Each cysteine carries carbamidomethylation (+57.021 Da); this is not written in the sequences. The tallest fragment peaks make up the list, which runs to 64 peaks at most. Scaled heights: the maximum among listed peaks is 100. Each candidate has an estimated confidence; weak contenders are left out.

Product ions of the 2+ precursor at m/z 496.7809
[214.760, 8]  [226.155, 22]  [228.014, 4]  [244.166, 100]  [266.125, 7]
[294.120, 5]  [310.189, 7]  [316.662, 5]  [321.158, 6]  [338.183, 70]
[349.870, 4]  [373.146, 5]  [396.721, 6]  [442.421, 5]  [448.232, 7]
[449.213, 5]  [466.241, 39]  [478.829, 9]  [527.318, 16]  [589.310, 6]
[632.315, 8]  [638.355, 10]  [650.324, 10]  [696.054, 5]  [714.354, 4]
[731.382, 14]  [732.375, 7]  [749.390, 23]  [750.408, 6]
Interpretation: K[Lactyl]HQPSVPK
Probability: 90%
Modifications: lactylation on K1
Chemical formula: C44H73N13O13
Intensity explained: 86%
Cleavages seen: 5 of 7
Precursor neutral mass: 991.547 Da
Ions assigned: 226.155 -> y2-H2O; 244.166 -> y2; 266.125 -> int HQ; 310.189 -> a2; 316.662 -> b5-H2O^2+; 321.158 -> b2-NH3; 338.183 -> b2; 396.721 -> y7^2+; 448.232 -> b3-H2O; 449.213 -> b3-NH3; 466.241 -> b3; 527.318 -> y5; 632.315 -> b5-H2O; 638.355 -> y6-NH3; 650.324 -> b5; 731.382 -> b6-H2O; 732.375 -> b6-NH3; 749.390 -> b6

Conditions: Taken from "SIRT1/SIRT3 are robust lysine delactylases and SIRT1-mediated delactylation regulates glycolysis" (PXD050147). This sample is of Homo sapiens origin. Experimental condition: strain: HepG2; material: cells; health: hepatoblastoma; genotype: wild type; extract: lysine lactylation peptide enrichment (pan anti-Kla). Protein cleavage by trypsin. Measured on Q Exactive HF (HCD).